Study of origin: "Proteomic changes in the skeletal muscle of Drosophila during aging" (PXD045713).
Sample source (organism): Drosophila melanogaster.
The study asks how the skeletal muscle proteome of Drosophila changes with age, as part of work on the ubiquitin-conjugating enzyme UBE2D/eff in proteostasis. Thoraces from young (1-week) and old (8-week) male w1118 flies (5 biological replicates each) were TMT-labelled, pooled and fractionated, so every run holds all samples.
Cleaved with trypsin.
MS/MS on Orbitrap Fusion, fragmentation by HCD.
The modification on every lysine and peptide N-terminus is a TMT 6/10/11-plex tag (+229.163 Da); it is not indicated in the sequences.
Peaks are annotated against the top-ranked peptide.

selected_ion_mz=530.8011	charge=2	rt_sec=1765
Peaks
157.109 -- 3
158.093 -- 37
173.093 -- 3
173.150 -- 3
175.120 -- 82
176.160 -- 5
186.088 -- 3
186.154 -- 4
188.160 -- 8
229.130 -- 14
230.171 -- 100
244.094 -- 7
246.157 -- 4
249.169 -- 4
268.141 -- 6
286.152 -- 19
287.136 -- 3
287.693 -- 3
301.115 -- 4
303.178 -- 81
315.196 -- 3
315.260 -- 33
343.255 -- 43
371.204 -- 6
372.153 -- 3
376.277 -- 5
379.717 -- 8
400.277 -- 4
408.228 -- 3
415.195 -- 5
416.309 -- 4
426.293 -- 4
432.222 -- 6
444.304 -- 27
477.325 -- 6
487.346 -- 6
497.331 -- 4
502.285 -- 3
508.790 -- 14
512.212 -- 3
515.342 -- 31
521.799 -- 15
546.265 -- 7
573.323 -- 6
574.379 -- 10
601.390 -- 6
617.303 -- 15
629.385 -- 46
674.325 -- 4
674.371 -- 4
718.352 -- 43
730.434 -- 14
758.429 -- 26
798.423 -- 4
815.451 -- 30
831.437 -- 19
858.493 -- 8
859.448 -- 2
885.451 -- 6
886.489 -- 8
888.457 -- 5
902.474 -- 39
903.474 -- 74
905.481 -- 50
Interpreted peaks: 175.12 is y1+; 246.16 is y2+; 303.18 is y3+; 432.22 is y4+; 546.27 is y5+; 617.30 is y6+; 718.35 is y7+; 343.26 is b1+; 444.30 is b2+; 515.34 is b3+; 629.39 is b4+; 758.43 is b5+; 815.45 is b6+; 886.49 is b7+; 157.11 is y1-H2O+; 158.09 is y1-NH3+; 229.13 is y2-NH3+; 286.15 is y3-NH3+; 415.20 is y4-NH3+; 426.29 is b2-H2O+; 497.33 is b3-H2O+; 798.42 is b6-NH3+; 315.26 is a1+; 416.31 is a2+; 487.35 is a3+; 601.39 is a4+; 730.43 is a5+; 858.49 is a7+; 521.80 is parent-H2O++; 173.09 is int(TA); 186.09 is int(AN); 244.09 is int(NE); 287.14 is int(TAN); 301.12 is int(NEG); 372.15 is int(ANEG); 230.17 is whole tag
Assignment: LTANEGAR, 99%
Modified residues: only the fixed ones
Monoisotopic mass: 1059.5876 Da
Precursor error: +0.1 ppm
Intensity explained: 71%
Bonds covered: 7 of 7